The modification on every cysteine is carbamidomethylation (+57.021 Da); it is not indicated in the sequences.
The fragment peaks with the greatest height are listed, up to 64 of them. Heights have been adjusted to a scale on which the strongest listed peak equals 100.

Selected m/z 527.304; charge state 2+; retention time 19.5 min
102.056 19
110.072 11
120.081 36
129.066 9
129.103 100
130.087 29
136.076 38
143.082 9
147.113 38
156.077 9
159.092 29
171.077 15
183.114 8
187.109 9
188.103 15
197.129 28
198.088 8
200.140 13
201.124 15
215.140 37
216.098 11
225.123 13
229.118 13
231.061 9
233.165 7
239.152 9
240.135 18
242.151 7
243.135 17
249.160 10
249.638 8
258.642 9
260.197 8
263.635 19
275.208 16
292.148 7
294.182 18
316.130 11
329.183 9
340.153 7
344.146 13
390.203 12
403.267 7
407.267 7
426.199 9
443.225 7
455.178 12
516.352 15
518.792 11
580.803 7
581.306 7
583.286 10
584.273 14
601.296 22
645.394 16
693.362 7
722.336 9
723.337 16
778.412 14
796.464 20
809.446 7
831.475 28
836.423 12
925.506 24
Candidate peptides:
  KEFIEIFK (prob. 0.99)
Elemental formula: C52H80N10O13 | Explained intensity: 32% | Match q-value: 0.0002 | Protein's organism: Plasmodium falciparum | Precursor neutral mass: 1052.593 Da | Order not shown by the fragments: F3-E5
Annotated peaks: imm(E) 102.056; imm(F) 120.081; y1-H2O 129.103; y1-NH3 130.087; y1 147.113; b2-H2O 240.135; y2 294.182; y3 407.267; p-NH3++ 518.792; y6 796.464; y7 925.506

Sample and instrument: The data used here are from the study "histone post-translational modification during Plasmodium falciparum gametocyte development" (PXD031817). Origin (species): Plasmodium falciparum 3D7. Saponin-released gametocytes lysed in Triton buffer; histones acid-extracted (0.25 M HCl), TCA-precipitated, separated by SDS-PAGE, three gel slices digested with trypsin, chymotrypsin or elastase; NanoAcquity nanoLC coupled to Q Exactive Plus Orbitrap MS/MS. Experimental condition: strain: 3D7; material: gametocytes; extract: acid-extracted histones, in-gel digest. Digestion was done with trypsin. Instrument | Q Exactive Plus.